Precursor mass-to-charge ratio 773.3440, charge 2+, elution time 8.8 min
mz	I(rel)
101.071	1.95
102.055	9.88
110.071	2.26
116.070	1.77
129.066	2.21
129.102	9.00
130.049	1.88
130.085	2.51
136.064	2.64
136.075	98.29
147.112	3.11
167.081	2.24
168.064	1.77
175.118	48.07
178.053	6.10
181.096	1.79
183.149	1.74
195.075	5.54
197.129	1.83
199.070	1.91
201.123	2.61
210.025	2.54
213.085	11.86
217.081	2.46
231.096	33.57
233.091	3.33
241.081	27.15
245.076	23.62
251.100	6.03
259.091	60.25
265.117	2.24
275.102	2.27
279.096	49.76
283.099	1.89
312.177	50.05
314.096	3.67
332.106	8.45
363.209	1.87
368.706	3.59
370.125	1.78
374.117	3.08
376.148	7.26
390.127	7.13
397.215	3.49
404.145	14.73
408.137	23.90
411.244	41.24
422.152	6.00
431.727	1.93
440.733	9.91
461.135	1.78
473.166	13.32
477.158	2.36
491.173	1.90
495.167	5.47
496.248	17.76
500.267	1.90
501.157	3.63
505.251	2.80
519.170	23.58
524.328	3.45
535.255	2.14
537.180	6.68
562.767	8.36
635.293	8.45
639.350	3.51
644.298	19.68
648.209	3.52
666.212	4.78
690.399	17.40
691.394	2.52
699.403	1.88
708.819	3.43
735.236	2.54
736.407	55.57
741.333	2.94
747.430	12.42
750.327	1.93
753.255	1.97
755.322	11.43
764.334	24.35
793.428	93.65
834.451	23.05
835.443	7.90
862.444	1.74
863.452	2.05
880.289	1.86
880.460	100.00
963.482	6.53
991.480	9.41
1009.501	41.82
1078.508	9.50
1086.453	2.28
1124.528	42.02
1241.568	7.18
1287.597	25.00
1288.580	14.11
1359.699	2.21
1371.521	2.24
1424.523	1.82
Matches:
1) EEYDESGPS(+27.99)IVHR (prob. 90%)
PTMs: formylation on S9
Elemental formula: C65H96N18O26
Share of listed intensity explained: 81%
Backbone bonds with an ion: 12 of 12
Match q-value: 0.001
Precursor neutral mass: 1544.673 Da
Peak identities: y1 at 175.118 | y2 at 312.177 | y3 at 411.244 | y4 at 524.328 | y5 at 639.350 | y6 at 736.407 | y6^2 at 368.706 | y7 at 793.428 | y7^2 at 397.215 | y8 at 880.460 | y8^2 at 440.733 | y9 at 1009.501 | y9^2 at 505.251 | y10 at 1124.528 | y10^2 at 562.767 | y11 at 1287.597 | y11^2 at 644.298 | y12^2 at 708.819 | b2 at 259.091 | b3 at 422.152 | b4 at 537.180 | b6 at 753.255 | y8-H2O at 862.444 | y8-H2O^2 at 431.727 | y9-H2O^2 at 496.248 | y11-H2O^2 at 635.293 | b2-H2O at 241.081 | b3-H2O at 404.145 | b4-H2O at 519.170 | b5-H2O at 648.209 | b6-H2O at 735.236 | a1 at 102.055 | a2 at 231.096 | p-H2O^2 at 764.334 | internal PS(+27.99)-H2O at 195.075 | internal ES-H2O at 199.070 | internal PS(+27.99) at 213.085 | internal ES at 217.081 | internal DE at 245.076 | internal YD-CO at 251.100 | internal YD at 279.096 | internal DES-H2O at 314.096 | internal DES at 332.106 | internal EYD-H2O at 390.127 | internal EYD at 408.137 | internal YDES at 495.167 | imm(H) at 110.071 | imm(Y) at 136.075

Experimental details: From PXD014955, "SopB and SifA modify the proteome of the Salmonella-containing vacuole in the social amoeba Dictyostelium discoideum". The study covers Dictyostelium discoideum and Salmonella enterica subsp. enterica serovar Typhimurium str. 14028S. Sample details: fraction: gel slice 6. Peptides were generated by digestion with trypsin. The mass spectrometer used was Q Exactive, with HCD as the fragmentation method.